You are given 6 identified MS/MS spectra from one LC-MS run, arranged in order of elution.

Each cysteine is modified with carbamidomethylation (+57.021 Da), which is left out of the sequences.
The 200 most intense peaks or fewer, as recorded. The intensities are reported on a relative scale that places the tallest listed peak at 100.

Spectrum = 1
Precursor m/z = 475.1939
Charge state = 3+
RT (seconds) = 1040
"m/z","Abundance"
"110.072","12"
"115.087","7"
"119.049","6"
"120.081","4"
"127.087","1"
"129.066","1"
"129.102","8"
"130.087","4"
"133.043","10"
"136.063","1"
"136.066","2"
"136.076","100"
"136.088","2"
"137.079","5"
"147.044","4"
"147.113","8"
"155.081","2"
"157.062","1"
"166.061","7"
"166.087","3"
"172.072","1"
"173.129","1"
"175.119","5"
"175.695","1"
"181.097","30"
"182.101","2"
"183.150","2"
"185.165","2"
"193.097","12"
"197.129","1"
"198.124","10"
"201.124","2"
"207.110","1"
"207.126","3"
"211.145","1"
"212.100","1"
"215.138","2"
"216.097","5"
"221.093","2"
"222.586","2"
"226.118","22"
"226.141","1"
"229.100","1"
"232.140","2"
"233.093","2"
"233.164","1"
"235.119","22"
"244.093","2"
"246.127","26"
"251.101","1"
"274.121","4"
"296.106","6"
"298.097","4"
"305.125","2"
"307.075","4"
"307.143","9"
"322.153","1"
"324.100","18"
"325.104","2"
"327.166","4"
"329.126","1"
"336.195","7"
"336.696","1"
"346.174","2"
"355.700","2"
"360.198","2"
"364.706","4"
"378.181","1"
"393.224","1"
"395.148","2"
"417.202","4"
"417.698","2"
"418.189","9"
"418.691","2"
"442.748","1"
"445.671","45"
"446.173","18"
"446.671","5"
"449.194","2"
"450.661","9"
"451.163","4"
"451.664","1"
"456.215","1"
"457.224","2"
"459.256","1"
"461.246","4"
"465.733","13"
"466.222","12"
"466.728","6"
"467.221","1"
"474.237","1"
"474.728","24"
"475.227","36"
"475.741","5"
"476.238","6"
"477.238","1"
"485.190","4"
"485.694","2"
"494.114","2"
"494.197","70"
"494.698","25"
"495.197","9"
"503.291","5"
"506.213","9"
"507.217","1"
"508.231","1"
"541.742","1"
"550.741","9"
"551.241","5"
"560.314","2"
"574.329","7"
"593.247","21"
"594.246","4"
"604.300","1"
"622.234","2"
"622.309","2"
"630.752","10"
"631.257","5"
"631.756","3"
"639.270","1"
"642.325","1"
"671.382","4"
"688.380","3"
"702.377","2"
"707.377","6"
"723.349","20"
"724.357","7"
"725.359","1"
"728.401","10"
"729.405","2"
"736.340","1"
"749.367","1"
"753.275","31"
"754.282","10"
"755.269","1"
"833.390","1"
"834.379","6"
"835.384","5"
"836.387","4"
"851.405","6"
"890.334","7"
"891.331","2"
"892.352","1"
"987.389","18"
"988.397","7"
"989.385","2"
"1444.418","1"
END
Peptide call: YCIPHCSGGCGR (firm, 99%)
Share of listed intensity explained: 55%
Cleavages seen: 10 of 11
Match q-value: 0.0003
Source protein: EGF-like domain-containing protein (PSYICH_LOCUS12196, A0A9P0CZZ8)
Location: 156-167
Order not fixed by the main ion series: G9-C10
Assignments: y1 at 175.119 | y2 at 232.140 | y4 at 449.194 | y5 at 506.213 | y6 at 593.247 | y7 at 753.275 | y8 at 890.334 | y8^2+ at 445.671 | y9 at 987.389 | y9^2+ at 494.197 | y10^2+ at 550.741 | y11^2+ at 630.752 | b2 at 324.100 | y9-H2O^2+ at 485.190 | y11-NH3^2+ at 622.234 | a2 at 296.106 | internal IP-CO at 183.150 | internal PH-CO at 207.126 | internal IP at 211.145 | internal PH at 235.119 | internal CI-CO at 246.127 | internal CI at 274.121 | internal HC at 298.097 | internal PHC at 395.148 | internal CIPH at 508.231 | imm. H at 110.072 | imm. C(cam) at 133.043 | imm. Y at 136.076 | imm. Y isotope at 137.079 | b2 isotope at 325.104 | y8^2+ isotope at 446.173 | y8^2+ 2nd isotope at 446.671 | y9-H2O^2+ isotope at 485.694 | y9^2+ isotope at 494.698 | y9^2+ 2nd isotope at 495.197 | y5 isotope at 507.217 | y10^2+ isotope at 551.241 | y6 isotope at 594.246 | y11^2+ isotope at 631.257 | y11^2+ 2nd isotope at 631.756 | y7 isotope at 754.282 | y8 isotope at 891.331 | y9 isotope at 988.397

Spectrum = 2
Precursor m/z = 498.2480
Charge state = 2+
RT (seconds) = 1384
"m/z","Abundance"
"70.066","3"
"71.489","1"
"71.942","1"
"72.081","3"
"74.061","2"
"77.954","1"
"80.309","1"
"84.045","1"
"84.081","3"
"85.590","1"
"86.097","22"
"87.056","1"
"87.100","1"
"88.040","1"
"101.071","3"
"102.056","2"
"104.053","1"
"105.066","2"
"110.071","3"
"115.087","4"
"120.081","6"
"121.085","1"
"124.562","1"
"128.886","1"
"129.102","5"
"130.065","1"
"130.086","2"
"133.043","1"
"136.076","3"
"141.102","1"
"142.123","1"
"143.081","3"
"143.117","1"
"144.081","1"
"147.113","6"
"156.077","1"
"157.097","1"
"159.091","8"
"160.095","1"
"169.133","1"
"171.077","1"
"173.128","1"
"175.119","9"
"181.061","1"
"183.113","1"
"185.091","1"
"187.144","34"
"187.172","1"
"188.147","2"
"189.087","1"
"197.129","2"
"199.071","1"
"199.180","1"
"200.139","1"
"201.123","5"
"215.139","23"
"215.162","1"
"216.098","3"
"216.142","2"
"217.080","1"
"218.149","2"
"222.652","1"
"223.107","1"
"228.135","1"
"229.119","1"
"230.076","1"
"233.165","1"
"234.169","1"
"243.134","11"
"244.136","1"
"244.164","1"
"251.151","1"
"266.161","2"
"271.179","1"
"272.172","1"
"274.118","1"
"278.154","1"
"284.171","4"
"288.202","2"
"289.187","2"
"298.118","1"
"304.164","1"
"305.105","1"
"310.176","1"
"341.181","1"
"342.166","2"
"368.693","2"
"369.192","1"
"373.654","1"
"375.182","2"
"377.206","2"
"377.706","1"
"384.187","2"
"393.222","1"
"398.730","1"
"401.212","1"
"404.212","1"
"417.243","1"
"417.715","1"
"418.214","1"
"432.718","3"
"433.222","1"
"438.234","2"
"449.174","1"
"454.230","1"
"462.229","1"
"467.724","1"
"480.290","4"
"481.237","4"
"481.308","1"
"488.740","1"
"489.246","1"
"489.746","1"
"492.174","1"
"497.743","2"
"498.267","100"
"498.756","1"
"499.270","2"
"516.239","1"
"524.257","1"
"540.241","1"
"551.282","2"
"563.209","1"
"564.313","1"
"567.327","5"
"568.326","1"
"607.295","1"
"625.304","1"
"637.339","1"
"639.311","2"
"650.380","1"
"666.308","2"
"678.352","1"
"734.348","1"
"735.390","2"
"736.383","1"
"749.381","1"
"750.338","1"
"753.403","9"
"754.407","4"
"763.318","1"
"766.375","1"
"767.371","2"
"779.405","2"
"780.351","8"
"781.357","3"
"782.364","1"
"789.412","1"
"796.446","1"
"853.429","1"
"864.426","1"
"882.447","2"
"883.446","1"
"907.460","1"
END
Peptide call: TLNDFDAAK picked at isotope +1 (good, 90%); or AASELM[Oxidation]VMK (speculative, 5%)
Different peptides fit this precursor.
Share of listed intensity explained: 36%
Cleavages seen: 7 of 8
Order not fixed by the main ion series: T1-L2
Assignments, assuming the first: y1 at 147.113 | y2 at 218.149 | y3 at 289.187 | y4 at 404.212 | y5 at 551.282 | y6 at 666.308 | y7 at 780.351 | b2 at 215.139 | y1-H2O at 129.102 | y1-NH3 at 130.086 | y2-H2O at 200.139 | y2-NH3 at 201.123 | y3-H2O at 271.179 | y7-NH3 at 763.318 | b2-H2O at 197.129 | a1 at 74.061 | a2 at 187.144 | precursor-H2O^2+ at 488.740 | precursor^2+ at 497.743 | internal AA-CO at 115.087 | internal AA at 143.081 | internal LN at 228.135 | internal ND at 230.076 | internal NDFD at 492.174 | imm. K-NH3 at 84.081 | imm. L/I at 86.097 | imm. N at 87.056 | imm. D at 88.040 | imm. F at 120.081 | imm. L/I isotope at 87.100 | imm. F isotope at 121.085 | a2 isotope at 188.147 | b2 isotope at 216.142 | precursor-H2O^2+ isotope at 489.246 | y7 isotope at 781.357 | y7 2nd isotope at 782.364
Probable co-eluting peptide: LEWSPVHK/2 at m/z 498.27, with b2 at 243.134 | y2 at 284.171 | y4 at 480.290 | y5 at 567.327 | y6 at 753.403 | y7 at 882.447

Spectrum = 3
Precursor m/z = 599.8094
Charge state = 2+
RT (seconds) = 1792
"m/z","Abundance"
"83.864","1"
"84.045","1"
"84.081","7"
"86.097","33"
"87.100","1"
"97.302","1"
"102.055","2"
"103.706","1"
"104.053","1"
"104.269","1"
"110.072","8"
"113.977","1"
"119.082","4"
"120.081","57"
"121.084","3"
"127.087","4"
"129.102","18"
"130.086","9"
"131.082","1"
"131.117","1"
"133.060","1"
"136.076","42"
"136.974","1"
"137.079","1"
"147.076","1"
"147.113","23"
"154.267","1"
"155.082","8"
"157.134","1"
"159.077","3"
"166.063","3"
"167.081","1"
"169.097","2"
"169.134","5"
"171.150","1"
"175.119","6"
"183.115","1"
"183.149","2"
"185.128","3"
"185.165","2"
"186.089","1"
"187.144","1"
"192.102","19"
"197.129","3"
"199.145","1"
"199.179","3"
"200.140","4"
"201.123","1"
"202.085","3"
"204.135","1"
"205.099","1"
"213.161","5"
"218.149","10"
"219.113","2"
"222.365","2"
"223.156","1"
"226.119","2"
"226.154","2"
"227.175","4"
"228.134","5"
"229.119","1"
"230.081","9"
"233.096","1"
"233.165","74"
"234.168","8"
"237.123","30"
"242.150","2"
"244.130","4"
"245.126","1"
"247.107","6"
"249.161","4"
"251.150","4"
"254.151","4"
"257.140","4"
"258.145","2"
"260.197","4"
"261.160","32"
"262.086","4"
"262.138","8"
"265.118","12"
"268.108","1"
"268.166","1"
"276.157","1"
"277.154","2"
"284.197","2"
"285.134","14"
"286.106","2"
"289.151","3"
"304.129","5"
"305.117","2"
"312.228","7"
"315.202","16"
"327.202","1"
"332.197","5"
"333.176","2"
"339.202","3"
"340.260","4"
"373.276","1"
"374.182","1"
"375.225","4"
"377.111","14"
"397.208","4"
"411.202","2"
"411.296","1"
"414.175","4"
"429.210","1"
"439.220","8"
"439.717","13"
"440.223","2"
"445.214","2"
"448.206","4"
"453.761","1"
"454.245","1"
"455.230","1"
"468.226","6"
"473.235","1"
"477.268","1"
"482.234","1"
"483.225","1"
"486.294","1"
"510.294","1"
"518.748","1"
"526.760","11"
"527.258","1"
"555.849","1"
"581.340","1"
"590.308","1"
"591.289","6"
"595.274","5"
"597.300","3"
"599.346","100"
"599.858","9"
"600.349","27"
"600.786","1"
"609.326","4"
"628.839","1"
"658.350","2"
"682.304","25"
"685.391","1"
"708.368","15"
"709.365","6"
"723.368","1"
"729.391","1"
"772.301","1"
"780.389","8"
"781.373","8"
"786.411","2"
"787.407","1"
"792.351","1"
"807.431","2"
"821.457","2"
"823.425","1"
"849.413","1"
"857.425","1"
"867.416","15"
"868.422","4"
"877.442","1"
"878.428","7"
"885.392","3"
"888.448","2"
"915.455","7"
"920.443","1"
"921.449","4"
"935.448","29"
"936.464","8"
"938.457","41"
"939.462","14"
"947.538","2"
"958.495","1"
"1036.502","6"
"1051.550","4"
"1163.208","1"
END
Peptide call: FLASGNGLYEK (firm, 99%)
Share of listed intensity explained: 39%
Cleavages seen: 9 of 10
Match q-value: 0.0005
Source protein: Fumarylacetoacetase-like C-terminal domain-containing protein (PSYICH_LOCUS14437, A0A9P0DC59)
Location: 75-85
Order not fixed by the main ion series: G7-L8
Assignments: y1 at 147.113 | y2 at 276.157 | y3 at 439.220 | y5 at 609.326 | y6 at 723.368 | y7 at 780.389 | y8 at 867.416 | y9 at 938.457 | y10 at 1051.550 | b2 at 261.160 | b3 at 332.197 | y1-H2O at 129.102 | y1-NH3 at 130.086 | y2-H2O at 258.145 | y8-H2O at 849.413 | y9-H2O at 920.443 | a2 at 233.165 | internal AS-CO at 131.082 | internal LA-CO at 157.134 | internal AS at 159.077 | internal LA at 185.128 | internal LY-CO at 249.161 | internal LY at 277.154 | imm. E-H2O at 84.045 | imm. K-NH3 at 84.081 | imm. L/I at 86.097 | imm. E at 102.055 | imm. F at 120.081 | imm. Y at 136.076 | imm. L/I isotope at 87.100 | imm. F isotope at 121.084 | imm. Y isotope at 137.079 | a2 isotope at 234.168 | y3 isotope at 440.223 | y8 isotope at 868.422 | y9 isotope at 939.462
Probable co-eluting peptide: YTGPVSFDDAK/2 at m/z 600.28, with y2 at 218.149 | b2 at 265.118 | y3 at 333.176 | y4 at 448.206 | y5 at 595.274 | y6 at 682.304 | y7 at 781.373 | y8 at 878.428 | y9 at 935.448

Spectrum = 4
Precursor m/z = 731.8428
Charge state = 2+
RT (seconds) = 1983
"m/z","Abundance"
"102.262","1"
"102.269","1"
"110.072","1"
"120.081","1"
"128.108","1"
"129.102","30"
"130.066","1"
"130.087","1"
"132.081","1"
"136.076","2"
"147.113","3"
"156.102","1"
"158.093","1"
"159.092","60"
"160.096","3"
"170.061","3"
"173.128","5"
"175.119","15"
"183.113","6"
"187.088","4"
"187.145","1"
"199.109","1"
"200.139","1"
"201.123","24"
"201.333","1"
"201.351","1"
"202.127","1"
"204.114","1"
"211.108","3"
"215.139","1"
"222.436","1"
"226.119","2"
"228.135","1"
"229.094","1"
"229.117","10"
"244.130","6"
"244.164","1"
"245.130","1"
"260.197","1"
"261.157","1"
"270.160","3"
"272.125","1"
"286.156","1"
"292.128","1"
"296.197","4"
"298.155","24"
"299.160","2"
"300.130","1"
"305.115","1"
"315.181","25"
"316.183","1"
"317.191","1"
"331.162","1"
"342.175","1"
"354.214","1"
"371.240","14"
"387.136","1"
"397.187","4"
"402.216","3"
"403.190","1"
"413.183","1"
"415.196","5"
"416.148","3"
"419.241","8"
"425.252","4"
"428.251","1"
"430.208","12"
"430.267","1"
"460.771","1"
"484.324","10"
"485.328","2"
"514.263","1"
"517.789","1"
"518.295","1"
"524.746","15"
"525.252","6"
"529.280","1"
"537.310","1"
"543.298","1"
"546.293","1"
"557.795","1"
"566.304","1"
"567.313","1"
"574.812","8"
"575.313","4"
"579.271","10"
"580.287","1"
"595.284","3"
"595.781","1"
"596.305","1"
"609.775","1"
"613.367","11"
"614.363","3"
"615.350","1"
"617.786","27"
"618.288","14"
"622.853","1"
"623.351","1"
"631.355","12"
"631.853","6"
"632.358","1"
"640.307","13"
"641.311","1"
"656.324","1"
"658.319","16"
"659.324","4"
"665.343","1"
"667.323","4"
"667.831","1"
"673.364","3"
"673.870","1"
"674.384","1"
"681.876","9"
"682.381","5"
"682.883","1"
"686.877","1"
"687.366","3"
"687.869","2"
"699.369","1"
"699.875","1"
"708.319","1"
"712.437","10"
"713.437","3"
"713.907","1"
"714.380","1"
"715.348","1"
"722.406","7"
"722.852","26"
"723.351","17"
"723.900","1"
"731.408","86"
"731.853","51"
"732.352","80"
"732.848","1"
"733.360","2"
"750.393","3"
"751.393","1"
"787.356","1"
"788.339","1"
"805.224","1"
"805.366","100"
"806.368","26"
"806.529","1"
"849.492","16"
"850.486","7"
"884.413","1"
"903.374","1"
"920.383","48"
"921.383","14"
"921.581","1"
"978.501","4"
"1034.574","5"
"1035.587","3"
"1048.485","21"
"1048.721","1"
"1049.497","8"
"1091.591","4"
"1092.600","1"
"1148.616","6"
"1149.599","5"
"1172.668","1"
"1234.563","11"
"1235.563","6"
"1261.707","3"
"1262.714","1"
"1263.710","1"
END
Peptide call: EVWKDPECPFR (firm, 99%)
Share of listed intensity explained: 47%
Cleavages seen: 9 of 10
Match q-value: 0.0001
Source protein: Thioredoxin domain-containing protein 17 (PSYICH_LOCUS2446, A0A9P0G9C1)
Location: 92-102
Order not fixed by the main ion series: P9-F10
Assignments: y1 at 175.119 | y3 at 419.241 | y4 at 579.271 | y5 at 708.319 | y6 at 805.366 | y6^2+ at 403.190 | y7 at 920.383 | y8 at 1048.485 | y8^2+ at 524.746 | y9 at 1234.563 | y9^2+ at 617.786 | y10^2+ at 667.323 | b2 at 229.117 | b3 at 415.196 | b4 at 543.298 | b5 at 658.319 | b7 at 884.413 | y1-NH3 at 158.093 | y3-NH3 at 402.216 | y6-H2O at 787.356 | y6-NH3 at 788.339 | y7-NH3 at 903.374 | b2-H2O at 211.108 | b3-H2O at 397.187 | b5-H2O at 640.307 | a2 at 201.123 | internal KD at 244.130 | internal PF at 245.130 | internal VW at 286.156 | internal WK at 315.181 | internal WKD at 430.208 | internal VWKD at 529.280 | imm. F at 120.081 | imm. W at 159.092 | imm. W isotope at 160.096 | a2 isotope at 202.127 | internal WK isotope at 316.183 | y8^2+ isotope at 525.252 | y9^2+ isotope at 618.288 | b5-H2O isotope at 641.311 | b5 isotope at 659.324 | y6 isotope at 806.368 | y7 isotope at 921.383 | y8 isotope at 1049.497 | y9 isotope at 1235.563

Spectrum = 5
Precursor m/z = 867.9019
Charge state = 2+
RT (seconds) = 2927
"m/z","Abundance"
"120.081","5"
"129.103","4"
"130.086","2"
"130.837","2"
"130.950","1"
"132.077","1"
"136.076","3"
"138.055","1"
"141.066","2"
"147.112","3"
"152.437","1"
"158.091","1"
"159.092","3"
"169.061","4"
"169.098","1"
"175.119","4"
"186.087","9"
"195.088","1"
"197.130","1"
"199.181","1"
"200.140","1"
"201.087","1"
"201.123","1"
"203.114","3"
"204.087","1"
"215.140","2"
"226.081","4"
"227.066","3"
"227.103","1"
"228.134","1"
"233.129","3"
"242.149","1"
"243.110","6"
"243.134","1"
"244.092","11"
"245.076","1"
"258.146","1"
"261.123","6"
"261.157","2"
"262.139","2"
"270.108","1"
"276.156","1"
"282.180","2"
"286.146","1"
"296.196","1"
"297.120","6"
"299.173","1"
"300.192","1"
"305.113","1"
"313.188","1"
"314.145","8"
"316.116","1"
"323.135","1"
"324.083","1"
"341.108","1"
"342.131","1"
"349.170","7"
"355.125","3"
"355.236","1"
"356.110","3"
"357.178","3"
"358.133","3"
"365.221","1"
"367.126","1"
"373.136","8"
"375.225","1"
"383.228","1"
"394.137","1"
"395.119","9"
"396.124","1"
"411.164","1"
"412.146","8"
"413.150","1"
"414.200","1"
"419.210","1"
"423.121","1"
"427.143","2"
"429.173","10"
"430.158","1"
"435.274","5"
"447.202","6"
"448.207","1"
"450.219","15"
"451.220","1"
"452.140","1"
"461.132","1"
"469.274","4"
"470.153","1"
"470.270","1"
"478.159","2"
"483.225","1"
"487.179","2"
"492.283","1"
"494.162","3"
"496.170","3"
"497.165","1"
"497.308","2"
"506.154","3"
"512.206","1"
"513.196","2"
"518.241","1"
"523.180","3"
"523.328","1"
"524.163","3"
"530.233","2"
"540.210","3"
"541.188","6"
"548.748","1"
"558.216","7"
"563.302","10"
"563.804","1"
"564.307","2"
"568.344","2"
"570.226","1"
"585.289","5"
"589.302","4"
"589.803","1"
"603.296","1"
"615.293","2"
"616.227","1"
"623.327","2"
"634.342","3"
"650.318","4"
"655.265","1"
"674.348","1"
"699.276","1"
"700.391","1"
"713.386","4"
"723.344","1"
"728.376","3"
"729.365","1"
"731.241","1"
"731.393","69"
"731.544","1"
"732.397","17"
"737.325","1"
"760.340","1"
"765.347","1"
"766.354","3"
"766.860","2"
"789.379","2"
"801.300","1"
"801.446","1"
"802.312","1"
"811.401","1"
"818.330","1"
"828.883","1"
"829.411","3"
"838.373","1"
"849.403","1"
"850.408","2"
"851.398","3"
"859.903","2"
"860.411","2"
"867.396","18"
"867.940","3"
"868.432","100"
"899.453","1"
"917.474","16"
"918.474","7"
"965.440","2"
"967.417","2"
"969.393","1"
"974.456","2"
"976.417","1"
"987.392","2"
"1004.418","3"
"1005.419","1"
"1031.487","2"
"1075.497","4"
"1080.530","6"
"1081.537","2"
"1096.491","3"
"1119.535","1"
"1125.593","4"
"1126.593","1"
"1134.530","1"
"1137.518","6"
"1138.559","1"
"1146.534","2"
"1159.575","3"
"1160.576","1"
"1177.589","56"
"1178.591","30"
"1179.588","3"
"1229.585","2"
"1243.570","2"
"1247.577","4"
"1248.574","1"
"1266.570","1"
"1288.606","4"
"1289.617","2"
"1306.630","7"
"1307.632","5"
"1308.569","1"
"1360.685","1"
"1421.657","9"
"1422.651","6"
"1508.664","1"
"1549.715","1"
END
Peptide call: ANQDEPYWPALTSDK (firm, 99%)
Share of listed intensity explained: 59%
Cleavages seen: 13 of 14
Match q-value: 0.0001
Source protein: CS domain-containing protein (PSYICH_LOCUS5678, A0A9P0CSV0)
Location: 84-98
Order not fixed by the main ion series: A1-N2
Assignments: y1 at 147.112 | y2 at 262.139 | y3 at 349.170 | y4 at 450.219 | y5 at 563.302 | y6 at 634.342 | y7 at 731.393 | y8 at 917.474 | y9 at 1080.530 | y10 at 1177.589 | y10^2+ at 589.302 | y11 at 1306.630 | y12 at 1421.657 | y13 at 1549.715 | b2 at 186.087 | b3 at 314.145 | b4 at 429.173 | b5 at 558.216 | b6 at 655.265 | b7 at 818.330 | b8 at 1004.418 | y1-H2O at 129.103 | y1-NH3 at 130.086 | y7-H2O at 713.386 | y8-H2O at 899.453 | y10-H2O at 1159.575 | y11-H2O at 1288.606 | y13-H2O^2+ at 766.354 | b2-NH3 at 169.061 | b3-NH3 at 297.120 | b4-H2O at 411.164 | b4-NH3 at 412.146 | b5-H2O at 540.210 | b5-NH3 at 541.188 | b7-NH3 at 801.300 | b8-NH3 at 987.392 | a2 at 158.091 | a8 at 976.417 | internal PA at 169.098 | internal LT-H2O at 197.130 | internal LT at 215.140 | internal DE-H2O at 227.066 | internal EP at 227.103 | internal PY-CO at 233.129 | internal NQ at 243.110 | internal QD at 244.092 | internal DE at 245.076 | internal PY at 261.123 | internal PAL at 282.180 | internal DEP at 342.131 | internal QDE-H2O at 355.125 | internal NQD at 358.133 | internal QDE at 373.136 | internal PALT at 383.228 | internal PYW at 447.202 | internal NQDE at 487.179 | internal YWPA at 518.241 | internal PALTSD at 585.289 | internal PYWPA at 615.293 | internal PYWPAL at 728.376 | imm. Y at 136.076 | imm. W at 159.092 | b4-NH3 isotope at 413.150 | internal PYW isotope at 448.207 | y4 isotope at 451.220 | y5 isotope at 564.307 | y10^2+ isotope at 589.803 | y7 isotope at 732.397 | y13-H2O^2+ isotope at 766.860 | y8 isotope at 918.474 | b8 isotope at 1005.419 | y9 isotope at 1081.537 | y10-H2O isotope at 1160.576 | y10 isotope at 1178.591 | y10 2nd isotope at 1179.588 | y11-H2O isotope at 1289.617 | y11 isotope at 1307.632 | y12 isotope at 1422.651
Probable co-eluting peptide: GHLDNISNNMFITATNADNGELNK/3 at m/z 868.41, with b2 at 195.088 | y2 at 261.157 | y6 at 674.348 | b8 at 851.398 | y8 at 860.411 | b9 at 965.440 | y9 at 974.456 | y10 at 1075.497 | b10 at 1096.491 | y11 at 1146.534

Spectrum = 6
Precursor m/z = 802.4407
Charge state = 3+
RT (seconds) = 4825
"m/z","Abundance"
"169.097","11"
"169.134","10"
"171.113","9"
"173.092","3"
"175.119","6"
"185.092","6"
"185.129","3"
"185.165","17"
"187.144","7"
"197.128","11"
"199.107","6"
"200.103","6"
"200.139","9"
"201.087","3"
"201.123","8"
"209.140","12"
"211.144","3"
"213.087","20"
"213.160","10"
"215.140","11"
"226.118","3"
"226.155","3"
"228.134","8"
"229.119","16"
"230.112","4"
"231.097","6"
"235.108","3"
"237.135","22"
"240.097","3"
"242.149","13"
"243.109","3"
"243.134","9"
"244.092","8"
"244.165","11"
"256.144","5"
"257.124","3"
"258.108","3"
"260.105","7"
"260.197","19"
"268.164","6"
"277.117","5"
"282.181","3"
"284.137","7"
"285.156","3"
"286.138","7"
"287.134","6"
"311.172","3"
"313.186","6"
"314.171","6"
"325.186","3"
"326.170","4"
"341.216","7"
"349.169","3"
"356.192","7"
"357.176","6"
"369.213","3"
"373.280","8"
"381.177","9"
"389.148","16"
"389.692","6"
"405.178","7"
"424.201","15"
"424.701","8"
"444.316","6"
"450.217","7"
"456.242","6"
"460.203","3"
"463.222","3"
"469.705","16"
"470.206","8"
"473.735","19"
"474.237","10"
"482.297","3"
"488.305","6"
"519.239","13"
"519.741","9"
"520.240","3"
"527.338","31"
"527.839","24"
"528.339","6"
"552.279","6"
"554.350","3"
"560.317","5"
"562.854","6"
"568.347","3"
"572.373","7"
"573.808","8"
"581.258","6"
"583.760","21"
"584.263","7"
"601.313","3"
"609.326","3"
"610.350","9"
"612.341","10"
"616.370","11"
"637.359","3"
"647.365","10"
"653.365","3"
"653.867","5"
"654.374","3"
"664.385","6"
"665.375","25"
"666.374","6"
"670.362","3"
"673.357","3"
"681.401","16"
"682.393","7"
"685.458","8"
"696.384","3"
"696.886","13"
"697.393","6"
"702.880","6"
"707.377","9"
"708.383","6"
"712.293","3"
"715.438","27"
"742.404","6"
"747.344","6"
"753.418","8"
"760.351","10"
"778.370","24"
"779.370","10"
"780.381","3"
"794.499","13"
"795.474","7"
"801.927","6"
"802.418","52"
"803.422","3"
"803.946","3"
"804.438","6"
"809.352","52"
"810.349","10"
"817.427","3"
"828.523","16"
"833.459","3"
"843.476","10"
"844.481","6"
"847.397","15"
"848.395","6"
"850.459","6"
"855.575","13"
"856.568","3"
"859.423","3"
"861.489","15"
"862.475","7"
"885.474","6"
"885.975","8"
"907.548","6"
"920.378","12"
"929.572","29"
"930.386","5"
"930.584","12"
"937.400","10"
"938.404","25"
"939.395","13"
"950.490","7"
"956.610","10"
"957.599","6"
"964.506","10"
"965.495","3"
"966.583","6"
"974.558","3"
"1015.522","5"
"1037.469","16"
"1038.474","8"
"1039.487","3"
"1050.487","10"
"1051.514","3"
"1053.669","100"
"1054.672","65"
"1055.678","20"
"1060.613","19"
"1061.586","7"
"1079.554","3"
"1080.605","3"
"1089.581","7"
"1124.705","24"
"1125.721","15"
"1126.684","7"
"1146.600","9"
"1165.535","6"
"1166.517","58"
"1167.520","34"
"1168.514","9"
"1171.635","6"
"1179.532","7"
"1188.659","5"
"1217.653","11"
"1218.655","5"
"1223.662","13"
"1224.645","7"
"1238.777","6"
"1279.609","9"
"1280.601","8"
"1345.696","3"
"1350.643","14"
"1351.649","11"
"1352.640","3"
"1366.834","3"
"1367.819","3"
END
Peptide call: EALTHIPVLDGAQMTLVQDILK (firm, 99%)
Share of listed intensity explained: 16%
Cleavages seen: 17 of 21
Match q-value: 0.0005
Source protein: Exocyst complex component 2 (PSYICH_LOCUS10558, A0A9P0GGP5)
Location: 844-865
Order not fixed by the main ion series: E1-A2, T4-H5, P7-V8, L21-K22
Assignments: y2 at 260.197 | y3 at 373.280 | y3^2+ at 187.144 | y4 at 488.305 | y5 at 616.370 | y6 at 715.438 | y7 at 828.523 | y8 at 929.572 | y9 at 1060.613 | y10 at 1188.659 | b2 at 201.087 | b3 at 314.171 | b5 at 552.279 | b6 at 665.375 | b8 at 861.489 | b9 at 974.558 | b10 at 1089.581 | b11 at 1146.600 | b11^2+ at 573.808 | b12 at 1217.653 | b12^2+ at 609.326 | b13 at 1345.696 | b13^2+ at 673.357 | y10-NH3 at 1171.635 | y13-H2O^2+ at 707.377 | y16-NH3^2+ at 862.475 | b8-H2O at 843.476 | b18-H2O^2+ at 950.490 | a2 at 173.092 | b6 isotope at 666.374 | b8-H2O isotope at 844.481 | b12 isotope at 1218.655

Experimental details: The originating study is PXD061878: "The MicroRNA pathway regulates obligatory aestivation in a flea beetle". The specimen is from Psylliodes chrysocephalus. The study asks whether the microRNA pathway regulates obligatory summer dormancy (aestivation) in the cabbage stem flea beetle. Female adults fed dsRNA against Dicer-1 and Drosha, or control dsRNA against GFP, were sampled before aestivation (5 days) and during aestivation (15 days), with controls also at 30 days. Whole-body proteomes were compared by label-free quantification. Sample details: material: whole body, adult females (pool of 4). Digestion enzyme: trypsin. The mass spectrometer used was Q Exactive, with HCD as the fragmentation method.